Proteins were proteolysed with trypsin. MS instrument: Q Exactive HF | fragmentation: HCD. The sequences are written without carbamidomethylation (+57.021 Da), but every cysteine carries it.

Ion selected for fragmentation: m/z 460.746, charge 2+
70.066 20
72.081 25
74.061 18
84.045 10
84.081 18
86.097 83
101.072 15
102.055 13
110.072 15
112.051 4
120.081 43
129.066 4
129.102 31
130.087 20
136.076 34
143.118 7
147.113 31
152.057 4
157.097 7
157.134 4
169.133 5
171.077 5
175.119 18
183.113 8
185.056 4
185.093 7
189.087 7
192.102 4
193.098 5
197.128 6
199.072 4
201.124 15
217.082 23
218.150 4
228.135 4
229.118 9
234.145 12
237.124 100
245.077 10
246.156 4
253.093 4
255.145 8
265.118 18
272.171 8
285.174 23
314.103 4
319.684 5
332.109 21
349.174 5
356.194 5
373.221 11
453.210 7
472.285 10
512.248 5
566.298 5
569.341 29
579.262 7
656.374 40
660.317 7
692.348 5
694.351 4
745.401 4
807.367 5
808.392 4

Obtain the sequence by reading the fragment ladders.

The precursor at m/z 460.746 with charge 2+ has a neutral mass of 919.477 Da.

Here is the y series, read from the C-terminus and starting from water plus a proton (19.018):
y1 175.119: +156.101 = R
y2 272.171: +97.052 = P
y3 373.221: +101.050 = T
y4 472.285: +99.064 = V
y5 569.341: +97.056 = P
y6 656.374: +87.033 = S
From the last y ion up to MH+: 264.11 = a gap (could be T + Y, in either order)

So far the sequence reads <gap 264.11>SPVTPR, with masses in place of the unread parts.

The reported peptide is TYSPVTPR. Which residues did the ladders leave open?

264.11 Da is TY, whose residues add up to 264.111.
Peptide mass: 919.476 Da (calculated).

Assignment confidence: very high, 99%
Fragment annotation:
mz,ion
70.066,imm P
72.081,imm V
74.061,a1
136.076,imm Y
157.097,int(SP-28)
169.133,int(PV-28)
175.119,y1
183.113,int(VT-18)
185.093,int(SP)
197.128,int(PV)
201.124,int(VT)
228.135,y4-17^2+
237.124,a2
255.145,y2-17
265.118,b2
272.171,y2
285.174,y5^2+
319.684,y6-18^2+
356.194,y3-17
373.221,y3
472.285,y4
569.341,y5
656.374,y6